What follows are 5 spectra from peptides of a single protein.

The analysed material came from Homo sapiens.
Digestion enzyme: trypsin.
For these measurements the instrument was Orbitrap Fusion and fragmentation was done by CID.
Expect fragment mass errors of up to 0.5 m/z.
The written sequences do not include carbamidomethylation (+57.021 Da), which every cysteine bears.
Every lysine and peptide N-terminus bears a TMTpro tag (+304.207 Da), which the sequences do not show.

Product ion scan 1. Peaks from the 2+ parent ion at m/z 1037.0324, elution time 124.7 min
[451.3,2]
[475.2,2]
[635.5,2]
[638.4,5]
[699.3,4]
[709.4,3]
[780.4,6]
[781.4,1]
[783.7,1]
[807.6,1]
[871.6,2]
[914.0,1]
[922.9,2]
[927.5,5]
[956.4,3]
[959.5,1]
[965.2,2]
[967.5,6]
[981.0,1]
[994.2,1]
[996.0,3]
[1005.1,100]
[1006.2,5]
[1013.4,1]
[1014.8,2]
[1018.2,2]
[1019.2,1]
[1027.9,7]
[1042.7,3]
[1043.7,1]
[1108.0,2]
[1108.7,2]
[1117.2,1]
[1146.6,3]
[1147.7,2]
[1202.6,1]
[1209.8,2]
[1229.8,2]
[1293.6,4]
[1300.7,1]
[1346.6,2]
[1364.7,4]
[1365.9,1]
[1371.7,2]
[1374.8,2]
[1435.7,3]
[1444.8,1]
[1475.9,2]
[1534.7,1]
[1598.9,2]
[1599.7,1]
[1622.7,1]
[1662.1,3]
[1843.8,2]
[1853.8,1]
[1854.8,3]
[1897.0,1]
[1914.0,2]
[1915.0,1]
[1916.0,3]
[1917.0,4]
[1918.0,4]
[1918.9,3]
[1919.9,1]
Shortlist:
- GLYAAFDCTATM(+15.99)K (0.99)
Peaks accounted for: [(451.3, "y1"), (475.2, "b2"), (638.4, "b3"), (699.3, "y3"), (709.4, "b4"), (780.4, "b5"), (781.4, "b5 13C"), (927.5, "b6"), (1027.9, "prec-18(2+)"), (1146.6, "y7"), (1147.7, "y7 13C"), (1293.6, "y8"), (1364.7, "y9"), (1374.8, "b10"), (1435.7, "y10"), (1622.7, "b12")]

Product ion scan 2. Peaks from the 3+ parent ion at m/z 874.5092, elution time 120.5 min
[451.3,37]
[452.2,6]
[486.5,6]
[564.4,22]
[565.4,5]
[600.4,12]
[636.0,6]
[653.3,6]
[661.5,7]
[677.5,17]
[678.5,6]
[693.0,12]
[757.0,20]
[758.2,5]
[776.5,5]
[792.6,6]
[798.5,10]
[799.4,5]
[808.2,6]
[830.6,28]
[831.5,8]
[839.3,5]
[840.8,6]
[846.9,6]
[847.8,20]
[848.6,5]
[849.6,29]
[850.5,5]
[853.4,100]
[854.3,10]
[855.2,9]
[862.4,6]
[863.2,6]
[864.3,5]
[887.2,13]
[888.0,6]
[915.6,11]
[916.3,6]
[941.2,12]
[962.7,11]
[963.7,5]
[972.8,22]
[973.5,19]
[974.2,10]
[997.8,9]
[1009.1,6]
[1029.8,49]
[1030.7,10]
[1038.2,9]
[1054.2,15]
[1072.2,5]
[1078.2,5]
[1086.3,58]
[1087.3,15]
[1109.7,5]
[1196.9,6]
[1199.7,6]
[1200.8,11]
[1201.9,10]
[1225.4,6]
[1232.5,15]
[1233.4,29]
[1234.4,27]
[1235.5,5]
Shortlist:
- KAYVEANQM(+15.99)LGDLIK (0.99)
Peaks accounted for: [(451.3, "y1"), (452.2, "y1 13C"), (486.5, "b3(2+)"), (564.4, "y2"), (565.4, "y2 13C"), (600.4, "b5(2+)"), (636.0, "b6(2+)"), (677.5, "y3"), (678.5, "y3 13C"), (693.0, "b7(2+)"), (757.0, "b8(2+)"), (776.5, "y11(2+)"), (792.6, "y4"), (830.6, "b9(2+)"), (849.6, "y5"), (850.5, "y5 13C"), (887.2, "b10(2+)"), (915.6, "b11(2+)"), (962.7, "y6"), (963.7, "y6 13C"), (973.5, "b12(2+)"), (1029.8, "b13(2+)"), (1086.3, "b14(2+)"), (1109.7, "y7"), (1199.7, "b5")]

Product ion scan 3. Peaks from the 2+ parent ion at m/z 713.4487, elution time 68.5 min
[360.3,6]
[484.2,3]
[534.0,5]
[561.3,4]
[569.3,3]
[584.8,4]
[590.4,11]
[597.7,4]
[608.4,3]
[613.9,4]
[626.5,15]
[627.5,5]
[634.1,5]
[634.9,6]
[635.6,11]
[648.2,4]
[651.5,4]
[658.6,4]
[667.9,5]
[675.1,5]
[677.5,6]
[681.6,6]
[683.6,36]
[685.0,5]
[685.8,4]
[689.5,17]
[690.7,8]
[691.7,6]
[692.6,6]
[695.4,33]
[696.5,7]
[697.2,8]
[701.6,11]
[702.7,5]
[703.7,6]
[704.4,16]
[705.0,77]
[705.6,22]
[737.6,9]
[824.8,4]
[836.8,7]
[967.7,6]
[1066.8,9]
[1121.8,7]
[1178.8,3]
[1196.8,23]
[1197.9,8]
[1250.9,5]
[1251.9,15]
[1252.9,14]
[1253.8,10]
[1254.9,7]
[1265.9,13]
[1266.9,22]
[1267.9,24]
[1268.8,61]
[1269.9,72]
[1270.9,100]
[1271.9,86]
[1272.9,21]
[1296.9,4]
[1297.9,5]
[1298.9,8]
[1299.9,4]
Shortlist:
- KVMVANR (0.95)
Peaks accounted for: [(360.3, "y3"), (590.4, "y5"), (626.5, "b6(2+)"), (689.5, "y6"), (704.4, "prec-18(2+)"), (737.6, "b1"), (967.7, "b3"), (1066.8, "b4"), (1251.9, "b6"), (1252.9, "b6 13C")]

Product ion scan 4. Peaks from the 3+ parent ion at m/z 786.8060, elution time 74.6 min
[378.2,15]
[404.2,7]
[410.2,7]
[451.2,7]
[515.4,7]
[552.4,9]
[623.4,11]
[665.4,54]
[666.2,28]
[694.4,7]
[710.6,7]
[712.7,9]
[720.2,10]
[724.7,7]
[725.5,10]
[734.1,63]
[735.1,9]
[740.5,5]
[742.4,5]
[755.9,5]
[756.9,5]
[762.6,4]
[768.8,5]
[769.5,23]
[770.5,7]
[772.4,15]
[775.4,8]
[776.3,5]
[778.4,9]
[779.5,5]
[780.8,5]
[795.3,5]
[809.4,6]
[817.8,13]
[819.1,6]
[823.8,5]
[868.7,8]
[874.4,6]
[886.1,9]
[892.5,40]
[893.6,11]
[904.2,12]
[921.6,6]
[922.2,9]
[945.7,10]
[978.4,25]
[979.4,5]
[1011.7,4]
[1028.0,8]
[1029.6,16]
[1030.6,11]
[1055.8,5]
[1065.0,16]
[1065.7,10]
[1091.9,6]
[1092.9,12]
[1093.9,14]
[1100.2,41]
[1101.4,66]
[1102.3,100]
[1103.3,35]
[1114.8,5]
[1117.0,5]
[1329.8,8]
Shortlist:
- VIAHGKDHPTAATK (0.99)
Peaks accounted for: [(404.2, "b1"), (451.2, "y1"), (515.4, "y7(2+)"), (552.4, "y2"), (623.4, "y3"), (665.4, "b7(2+)"), (694.4, "y4"), (725.5, "b4"), (734.1, "b8(2+)"), (778.4, "y5-17"), (779.5, "y5-17 13C"), (795.3, "y5"), (817.8, "y10(2+)"), (868.7, "b11(2+)"), (874.4, "y6-18"), (886.1, "y11(2+)"), (892.5, "y6"), (893.6, "y6 13C"), (904.2, "b12(2+)"), (921.6, "y12(2+)"), (945.7, "b13-18(2+)"), (978.4, "y13(2+)"), (1029.6, "y7"), (1030.6, "y7 13C"), (1329.8, "b7")]

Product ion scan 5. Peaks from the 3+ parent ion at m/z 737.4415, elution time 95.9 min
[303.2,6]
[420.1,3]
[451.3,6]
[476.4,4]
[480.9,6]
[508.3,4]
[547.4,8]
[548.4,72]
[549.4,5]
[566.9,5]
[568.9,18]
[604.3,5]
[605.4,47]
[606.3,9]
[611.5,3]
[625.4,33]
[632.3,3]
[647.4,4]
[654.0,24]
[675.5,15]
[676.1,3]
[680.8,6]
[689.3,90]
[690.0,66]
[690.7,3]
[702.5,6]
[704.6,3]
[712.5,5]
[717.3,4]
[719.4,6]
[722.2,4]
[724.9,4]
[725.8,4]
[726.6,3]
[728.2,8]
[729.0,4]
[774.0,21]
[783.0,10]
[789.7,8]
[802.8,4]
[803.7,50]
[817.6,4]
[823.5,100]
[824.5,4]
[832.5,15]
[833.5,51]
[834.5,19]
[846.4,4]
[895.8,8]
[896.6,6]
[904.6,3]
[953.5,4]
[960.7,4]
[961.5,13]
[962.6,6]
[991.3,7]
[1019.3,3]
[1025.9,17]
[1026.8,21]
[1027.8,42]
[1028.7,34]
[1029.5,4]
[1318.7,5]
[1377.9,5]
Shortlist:
- DVKGQIGAPMPGK (0.99)
Peaks accounted for: [(303.2, "y3(2+)"), (420.1, "b1"), (451.3, "y1"), (476.4, "b3(2+)"), (508.3, "y2"), (568.9, "b5(2+)"), (605.4, "y3"), (606.3, "y3 13C"), (625.4, "b6(2+)"), (654.0, "b7(2+)"), (689.3, "b8(2+)"), (719.4, "y4-17"), (803.7, "b10(2+)"), (833.5, "y5"), (834.5, "y5 13C"), (846.4, "y11(2+)"), (895.8, "y12(2+)"), (904.6, "y6"), (961.5, "y7"), (962.6, "y7 13C"), (1377.9, "b8")]

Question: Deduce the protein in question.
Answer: Pyruvate carboxylase, mitochondrial (PC, P11498).

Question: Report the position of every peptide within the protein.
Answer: KVMVANR (39-45), VIAHGKDHPTAATK (429-442), GLYAAFDCTATMK (843-855), KAYVEANQMLGDLIK (892-906), DVKGQIGAPMPGK (1107-1119).

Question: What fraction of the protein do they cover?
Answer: Residues covered: 62; residues in the protein: 1178; coverage: 5%.